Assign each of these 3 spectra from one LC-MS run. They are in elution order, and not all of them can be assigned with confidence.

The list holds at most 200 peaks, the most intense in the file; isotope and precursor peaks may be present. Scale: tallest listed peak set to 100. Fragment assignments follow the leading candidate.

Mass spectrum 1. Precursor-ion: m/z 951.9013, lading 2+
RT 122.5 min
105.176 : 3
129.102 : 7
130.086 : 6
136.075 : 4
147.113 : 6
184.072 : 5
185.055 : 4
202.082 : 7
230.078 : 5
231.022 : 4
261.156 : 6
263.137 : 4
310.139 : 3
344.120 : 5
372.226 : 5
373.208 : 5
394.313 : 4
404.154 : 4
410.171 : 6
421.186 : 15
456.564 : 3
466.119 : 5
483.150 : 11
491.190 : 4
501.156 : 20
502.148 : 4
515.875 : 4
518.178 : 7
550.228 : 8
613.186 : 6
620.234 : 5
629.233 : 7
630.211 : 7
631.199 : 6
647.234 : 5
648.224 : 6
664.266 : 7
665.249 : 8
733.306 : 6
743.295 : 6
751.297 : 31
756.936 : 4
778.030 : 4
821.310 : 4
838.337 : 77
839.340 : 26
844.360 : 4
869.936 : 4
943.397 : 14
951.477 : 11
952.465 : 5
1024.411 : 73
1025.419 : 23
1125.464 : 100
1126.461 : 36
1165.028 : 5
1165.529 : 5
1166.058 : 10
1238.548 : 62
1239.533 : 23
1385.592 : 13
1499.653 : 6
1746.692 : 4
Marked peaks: 147.113: y1 +K; 261.156: y2 +N; 421.186: y3 +C(+57.02); 550.228: y4 +E; 664.266: y5 +N; 751.297: y6 +S; 838.337: y7 +S; 1024.411: y8 +W; 1125.464: y9 +T; 1238.548: y10 +L; 1385.592: y11 +F; 1499.653: y12 +N; 518.178: b5; 665.249: b6 +F; 1239.533: b11; 129.102: y1-H2O; 130.086: y1-NH3; 404.154: y3-NH3; 733.306: y6-H2O; 821.310: y7-NH3; 501.156: b5-NH3; 647.234: b6-H2O; 648.224: b6-NH3; 943.397: precursor-NH3++; 184.072: internal SN-H2O; 202.082: internal SN; 230.078: internal N(+0.98)N; 344.120: internal N(+0.98)NN; 491.190: internal N(+0.98)NNF; 839.340: y7 13C; 1025.419: y8 13C; 1126.461: y9 13C
ID: SSN(+0.98)NNFLTWSSNEC(+57.02)NK
Confidence in the match: moderate
Close rivals: SSNN(+0.98)NFLTWSSNEC(+57.02)NK (very low)
The site of the modification is ambiguous.
From protein: Regenerating islet-derived protein 4 (REG4, Q9BYZ8) | Species: Homo sapiens | Observed mass: 1901.788 Da

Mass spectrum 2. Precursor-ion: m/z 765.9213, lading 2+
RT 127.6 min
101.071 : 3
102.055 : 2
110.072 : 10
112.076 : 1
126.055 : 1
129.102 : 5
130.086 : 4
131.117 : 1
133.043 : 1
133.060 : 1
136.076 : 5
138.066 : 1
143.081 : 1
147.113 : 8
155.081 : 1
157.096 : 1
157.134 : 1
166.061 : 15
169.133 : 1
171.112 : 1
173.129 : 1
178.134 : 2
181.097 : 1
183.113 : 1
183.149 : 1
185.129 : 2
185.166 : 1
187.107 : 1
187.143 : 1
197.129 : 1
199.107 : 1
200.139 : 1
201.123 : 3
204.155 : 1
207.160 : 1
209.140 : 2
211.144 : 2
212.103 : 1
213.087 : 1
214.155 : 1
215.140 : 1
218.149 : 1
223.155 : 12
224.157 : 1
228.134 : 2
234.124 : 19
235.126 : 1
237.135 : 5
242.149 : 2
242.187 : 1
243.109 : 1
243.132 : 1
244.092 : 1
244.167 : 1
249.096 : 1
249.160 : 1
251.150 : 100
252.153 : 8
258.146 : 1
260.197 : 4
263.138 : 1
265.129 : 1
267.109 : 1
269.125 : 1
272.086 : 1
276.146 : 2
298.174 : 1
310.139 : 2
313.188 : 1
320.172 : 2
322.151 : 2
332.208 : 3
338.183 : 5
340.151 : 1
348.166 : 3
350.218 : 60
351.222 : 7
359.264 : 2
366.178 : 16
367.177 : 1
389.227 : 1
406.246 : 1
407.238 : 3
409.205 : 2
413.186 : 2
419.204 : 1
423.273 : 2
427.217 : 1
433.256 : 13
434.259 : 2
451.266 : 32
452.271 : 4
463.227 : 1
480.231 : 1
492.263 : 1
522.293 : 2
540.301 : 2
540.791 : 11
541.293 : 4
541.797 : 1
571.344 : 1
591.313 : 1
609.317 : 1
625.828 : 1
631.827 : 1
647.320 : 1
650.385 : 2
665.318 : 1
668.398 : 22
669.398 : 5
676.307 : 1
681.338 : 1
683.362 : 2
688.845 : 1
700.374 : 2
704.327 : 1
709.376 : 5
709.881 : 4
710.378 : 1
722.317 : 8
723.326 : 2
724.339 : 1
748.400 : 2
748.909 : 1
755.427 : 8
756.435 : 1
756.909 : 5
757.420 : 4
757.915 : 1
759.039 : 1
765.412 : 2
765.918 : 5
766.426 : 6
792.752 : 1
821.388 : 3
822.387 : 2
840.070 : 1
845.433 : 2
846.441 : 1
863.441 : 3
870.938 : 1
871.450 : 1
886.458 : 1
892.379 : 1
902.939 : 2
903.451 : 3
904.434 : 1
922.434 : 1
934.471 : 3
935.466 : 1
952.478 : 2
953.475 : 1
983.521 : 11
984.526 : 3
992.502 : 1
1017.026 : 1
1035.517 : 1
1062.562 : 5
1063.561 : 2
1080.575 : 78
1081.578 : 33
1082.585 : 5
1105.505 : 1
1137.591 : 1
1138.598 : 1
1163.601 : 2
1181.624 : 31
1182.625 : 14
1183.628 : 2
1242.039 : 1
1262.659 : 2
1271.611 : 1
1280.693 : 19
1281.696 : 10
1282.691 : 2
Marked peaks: 147.113: y1 +K; 260.197: y2 +L; 359.264: y3 +V; 571.344: y5 +PD; 668.398: y6 +P; 755.427: y7 +S; 983.521: y9 +PM; 492.263: y9++; 1080.575: y10 +P; 540.791: y10++; 1181.624: y11 +T; 591.313: y11++; 1280.693: y12 +V; 709.376: y13++ +H; 251.150: b2 +LH; 350.218: b3 +V; 451.266: b4 +T; 863.441: b8; 129.102: y1-H2O; 130.086: y1-NH3; 242.187: y2-H2O; 650.385: y6-H2O; 1062.562: y10-H2O; 700.374: y13-H2O++; 332.208: b3-H2O; 433.256: b4-H2O; 845.433: b8-H2O; 223.155: a2; 423.273: a4; 756.909: precursor-H2O++; 765.918: precursor++; 171.112: internal TP-CO; 173.129: internal VT-CO; 181.097: internal TP-H2O; 183.113: internal VT-H2O; 199.107: internal TP; 201.123: internal VT; 209.140: internal HV-CO; 213.087: internal PD; 237.135: internal HV; 298.174: internal VTP; 310.139: internal PPD; 320.172: internal HVT-H2O; 338.183: internal HVT; 409.205: internal PPDV; 413.186: internal PPMS; 522.293: internal PPDVL; 110.072: immonium H; 224.157: a2 13C; 252.153: b2 13C; 351.222: b3 13C; 434.259: b4-H2O 13C; 452.271: b4 13C; 541.293: y10++ 13C; 541.797: y10++ 13C2; 669.398: y6 13C; 709.881: y13++ 13C; 710.378: y13++ 13C2; 756.435: y7 13C; 766.426: precursor++ 13C; 846.441: b8-H2O 13C; 984.526: y9 13C; 1063.561: y10-H2O 13C; 1081.578: y10 13C; 1082.585: y10 13C2; 1182.625: y11 13C; 1183.628: y11 13C2; 1281.696: y12 13C; 1282.691: y12 13C2
ID: LHVTPPMSPPDVLK
Confidence in the match: very high
Theoretical neutral mass: 1529.8276 Da | From protein: Sulfide:quinone oxidoreductase, mitochondrial (SQOR, Q9Y6N5) | Species: Homo sapiens | Observed mass: 1529.828 Da | Residues the ladder does not order: P6-M7, P10-D11

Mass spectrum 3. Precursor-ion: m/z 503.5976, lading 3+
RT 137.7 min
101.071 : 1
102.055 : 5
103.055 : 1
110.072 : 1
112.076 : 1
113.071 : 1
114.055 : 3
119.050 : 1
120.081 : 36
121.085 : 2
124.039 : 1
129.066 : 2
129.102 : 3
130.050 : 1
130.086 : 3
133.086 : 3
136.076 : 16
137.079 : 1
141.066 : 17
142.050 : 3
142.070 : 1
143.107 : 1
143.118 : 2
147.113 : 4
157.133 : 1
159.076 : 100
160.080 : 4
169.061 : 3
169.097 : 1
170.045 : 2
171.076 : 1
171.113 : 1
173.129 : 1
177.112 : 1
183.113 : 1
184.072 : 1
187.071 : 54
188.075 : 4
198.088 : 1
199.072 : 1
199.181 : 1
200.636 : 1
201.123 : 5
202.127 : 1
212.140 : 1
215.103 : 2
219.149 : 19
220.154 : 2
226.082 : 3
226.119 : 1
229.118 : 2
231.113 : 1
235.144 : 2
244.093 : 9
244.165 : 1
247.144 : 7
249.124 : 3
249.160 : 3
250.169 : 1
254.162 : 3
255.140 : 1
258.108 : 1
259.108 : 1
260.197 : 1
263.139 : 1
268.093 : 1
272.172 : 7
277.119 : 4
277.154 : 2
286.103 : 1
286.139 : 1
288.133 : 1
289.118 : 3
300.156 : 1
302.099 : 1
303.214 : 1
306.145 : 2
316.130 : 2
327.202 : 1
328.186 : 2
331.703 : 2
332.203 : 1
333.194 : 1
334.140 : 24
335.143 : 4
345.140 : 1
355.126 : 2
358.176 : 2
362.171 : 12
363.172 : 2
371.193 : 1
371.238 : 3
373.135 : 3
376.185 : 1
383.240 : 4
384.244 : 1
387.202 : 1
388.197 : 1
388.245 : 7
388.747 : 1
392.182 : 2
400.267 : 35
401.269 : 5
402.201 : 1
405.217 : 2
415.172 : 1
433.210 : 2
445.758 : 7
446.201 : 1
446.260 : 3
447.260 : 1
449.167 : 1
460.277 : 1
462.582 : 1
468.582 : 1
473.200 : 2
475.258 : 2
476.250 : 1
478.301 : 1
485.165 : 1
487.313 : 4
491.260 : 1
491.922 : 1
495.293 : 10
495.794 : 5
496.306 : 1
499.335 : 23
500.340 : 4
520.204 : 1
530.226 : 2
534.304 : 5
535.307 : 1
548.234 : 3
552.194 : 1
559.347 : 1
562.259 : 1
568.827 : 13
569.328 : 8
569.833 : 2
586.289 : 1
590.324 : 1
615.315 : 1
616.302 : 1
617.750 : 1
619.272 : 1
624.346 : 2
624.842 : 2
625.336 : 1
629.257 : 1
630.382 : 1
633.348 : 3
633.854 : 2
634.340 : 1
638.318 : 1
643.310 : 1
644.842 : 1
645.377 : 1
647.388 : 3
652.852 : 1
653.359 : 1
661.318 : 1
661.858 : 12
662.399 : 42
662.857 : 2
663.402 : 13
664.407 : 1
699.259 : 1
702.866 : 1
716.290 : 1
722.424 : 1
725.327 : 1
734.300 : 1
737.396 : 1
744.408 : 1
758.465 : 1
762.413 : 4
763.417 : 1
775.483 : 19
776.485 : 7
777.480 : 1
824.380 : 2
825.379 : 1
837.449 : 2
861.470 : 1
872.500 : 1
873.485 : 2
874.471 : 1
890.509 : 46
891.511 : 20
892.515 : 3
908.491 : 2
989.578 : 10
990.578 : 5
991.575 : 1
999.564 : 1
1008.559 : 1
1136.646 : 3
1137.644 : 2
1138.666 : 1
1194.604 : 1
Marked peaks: 147.113: y1 +K; 303.214: y2 +R; 400.267: y3 +P; 200.636: y3++; 499.335: y4 +V; 250.169: y4++; 662.399: y5 +Y; 331.703: y5++; 775.483: y6 +L; 388.245: y6++; 890.509: y7 +D; 445.758: y7++; 989.578: y8 +V; 495.293: y8++; 1136.646: y9 +F; 568.827: y9++; 633.348: y10++ +E; 661.858: y11++ +G; 187.071: b2 +DA; 244.093: b3 +G; 373.135: b4 +E; 520.204: b5 +F; 619.272: b6 +V; 734.300: b7 +D; 129.102: y1-H2O; 130.086: y1-NH3; 383.240: y3-NH3; 645.377: y5-NH3; 872.500: y7-H2O; 873.485: y7-NH3; 624.346: y10-H2O++; 652.852: y11-H2O++; 169.061: b2-H2O; 226.082: b3-H2O; 355.126: b4-H2O; 716.290: b7-H2O; 159.076: a2; 345.140: a4; 101.071: internal AG-CO; 129.066: internal AG; 201.123: internal DL-CO; 215.103: internal VD; 219.149: internal FV-CO; 229.118: internal DL; 235.144: internal YV-CO; 247.144: internal FV; 249.124: internal EF-CO; 249.160: internal LY-CO; 254.162: internal PR; 258.108: internal AGE; 259.108: internal EF-H2O; 263.139: internal YV; 277.119: internal EF; 277.154: internal LY; 316.130: internal GEF-H2O; 328.186: internal VDL; 334.140: internal GEF; 358.176: internal EFV-H2O; 362.171: internal FVD; 376.185: internal EFV; 392.182: internal DLY; 433.210: internal GEFV; 475.258: internal FVDL; 102.055: immonium E; 120.081: immonium F; 136.076: immonium Y; 121.085: immonium F 13C; 137.079: immonium Y 13C; 160.080: a2 13C; 188.075: b2 13C; 202.127: internal DL-CO 13C; 220.154: internal FV-CO 13C; 332.203: y5++ 13C; 335.143: internal GEF 13C; 363.172: internal FVD 13C; 384.244: y3-NH3 13C; 388.747: y6++ 13C; 401.269: y3 13C; 446.260: y7++ 13C; 495.794: y8++ 13C; 500.340: y4 13C; 569.328: y9++ 13C; 569.833: y9++ 13C2; 624.842: y10-H2O++ 13C; 633.854: y10++ 13C; 653.359: y11-H2O++ 13C; 663.402: y5 13C; 664.407: y5 13C2; 776.485: y6 13C; 891.511: y7 13C; 892.515: y7 13C2; 990.578: y8 13C; 991.575: y8 13C2; 1137.644: y9 13C
ID: DAGEFVDLYVPRK
Confidence in the match: very high
Theoretical neutral mass: 1507.7671 Da | From protein: Small ribosomal subunit protein eS21 (RPS21, P63220) | Species: Homo sapiens | Observed mass: 1507.771 Da | Residues the ladder does not order: D1-A2

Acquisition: Taxonomy: Homo sapiens. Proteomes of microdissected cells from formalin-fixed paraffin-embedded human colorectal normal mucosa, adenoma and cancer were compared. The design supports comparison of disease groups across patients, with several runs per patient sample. Conditions of this sample: material: colorectal tissue, microdissected cells (FFPE); clinical group: adenoma. Fragmentation was carried out by HCD.